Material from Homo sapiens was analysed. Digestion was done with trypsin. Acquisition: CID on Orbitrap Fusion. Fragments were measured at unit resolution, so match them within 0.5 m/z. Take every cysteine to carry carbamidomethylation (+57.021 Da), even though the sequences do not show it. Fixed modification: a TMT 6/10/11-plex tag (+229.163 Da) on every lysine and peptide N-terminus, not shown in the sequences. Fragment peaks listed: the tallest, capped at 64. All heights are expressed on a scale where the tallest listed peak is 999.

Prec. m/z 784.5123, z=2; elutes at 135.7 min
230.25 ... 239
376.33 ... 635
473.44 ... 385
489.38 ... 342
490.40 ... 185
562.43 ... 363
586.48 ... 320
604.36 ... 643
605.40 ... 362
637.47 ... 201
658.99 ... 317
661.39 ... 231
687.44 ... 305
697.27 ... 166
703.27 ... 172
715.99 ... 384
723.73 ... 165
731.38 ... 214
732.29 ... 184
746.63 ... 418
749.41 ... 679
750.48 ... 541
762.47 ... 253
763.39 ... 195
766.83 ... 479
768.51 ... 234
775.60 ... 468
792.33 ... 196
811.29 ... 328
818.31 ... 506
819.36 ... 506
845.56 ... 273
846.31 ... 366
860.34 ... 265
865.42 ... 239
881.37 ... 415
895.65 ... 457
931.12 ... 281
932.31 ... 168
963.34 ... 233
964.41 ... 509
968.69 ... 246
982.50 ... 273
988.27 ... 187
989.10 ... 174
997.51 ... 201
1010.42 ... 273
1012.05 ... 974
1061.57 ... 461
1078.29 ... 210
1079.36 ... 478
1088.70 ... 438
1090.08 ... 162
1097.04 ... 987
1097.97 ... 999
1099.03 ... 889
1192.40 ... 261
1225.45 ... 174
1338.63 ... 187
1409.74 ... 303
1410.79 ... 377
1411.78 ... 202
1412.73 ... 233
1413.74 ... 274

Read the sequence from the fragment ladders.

Charge 2+ and m/z 784.5123 put the neutral mass of the precursor at 1567.010 Da.

Reading from the C-terminal end, the y series starts at water plus a proton (19.018):
y1 376.33: +357.31 = K(+229.16)
y2 489.38: +113.05 = L/I
y3 586.48: +97.10 = P
y4 687.44: +100.96 = T
y? 1010.42: +322.98 = a gap consistent with C(+57.02) + Y, or H + W
y? 1225.45: +215.03 = a gap consistent with N + T, or Q + S
Beyond the last y ion, up to the whole peptide (MH+): 342.57 = L/I with the terminal +229.16

b ladder, read from the N-terminal end, beginning with a proton (1.007):
b? 768.51: +767.50 = a stretch that the mass alone does not identify
b? 881.37: +112.86 = L/I
b? 982.50: +101.13 = T
b? 1079.36: +96.86 = P
b? 1192.40: +113.04 = L/I
From: last b ion; to: whole peptide (MH+ - H2O); difference: 357.61 = K(+229.16)

Across the two ladders, b 768.51 to the complement of y 1010.42: 209.91 = a gap consistent with L/I + P

Reading, N- to C-terminus: L(215.03 Da)(209.91 Da)LTPLK (unresolved stretches are given as masses). I and L are not distinguished.

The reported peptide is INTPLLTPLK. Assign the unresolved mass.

NT weighs 215.091, for the gap of 215.03.
PL weighs 210.137, for the gap of 209.91.
Calculated mass 1567.011 Da; observed 1567.010 Da.

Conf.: 99%
Matched peaks: 376.33 (y1); 489.38 (y2); 586.48 (y3); 687.44 (y4); 768.51 (b5); 775.60 (parent-H2O 2+); 881.37 (b6); 964.41 (b7-H2O); 982.50 (b7); 1010.42 (y7); 1079.36 (b8); 1192.40 (b9); 1225.45 (y9)